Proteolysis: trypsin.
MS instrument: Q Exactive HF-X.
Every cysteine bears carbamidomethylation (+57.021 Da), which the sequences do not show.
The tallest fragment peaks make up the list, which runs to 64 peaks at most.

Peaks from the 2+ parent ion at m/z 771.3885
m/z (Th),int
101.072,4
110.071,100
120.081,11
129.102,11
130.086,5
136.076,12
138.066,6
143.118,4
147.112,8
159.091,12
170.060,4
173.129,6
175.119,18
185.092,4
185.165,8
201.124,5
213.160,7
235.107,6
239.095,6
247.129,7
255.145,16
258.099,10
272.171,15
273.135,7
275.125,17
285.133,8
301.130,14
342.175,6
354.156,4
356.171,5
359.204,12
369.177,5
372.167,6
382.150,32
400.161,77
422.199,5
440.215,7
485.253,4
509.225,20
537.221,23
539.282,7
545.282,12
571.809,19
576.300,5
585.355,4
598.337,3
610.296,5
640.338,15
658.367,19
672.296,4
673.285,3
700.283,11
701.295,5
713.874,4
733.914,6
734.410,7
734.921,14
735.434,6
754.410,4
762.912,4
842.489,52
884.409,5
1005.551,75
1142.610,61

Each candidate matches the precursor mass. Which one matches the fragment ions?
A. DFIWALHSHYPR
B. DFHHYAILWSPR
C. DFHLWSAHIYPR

Selected: B, DFHHYAILWSPR.

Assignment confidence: secure, 99%
Fragment annotation:
y_1+: 175.119
y_2+: 272.171
y_3+: 359.204
y_4+: 545.282
y_5+: 658.367
y_7+: 842.489
y_8+: 1005.551
y_9+: 1142.610
y_9++: 571.809
y_10++: 640.338
y_11++: 713.874
b_3+: 400.161
b_4+: 537.221
b_5+: 700.283
b_7+: 884.409
y_2-NH3+: 255.145
y_3-NH3+: 342.175
b_3-H2O+: 382.150
a_2+: 235.107
a_3+: 372.167
a_4+: 509.225
int. SP: 185.092
int. HH-CO: 247.129
int. HY-CO: 273.135
int. HH: 275.125
int. FH: 285.133
int. HY: 301.130
int. HYAI: 485.253
imm H: 110.071
imm F: 120.081
imm Y: 136.076
imm W: 159.091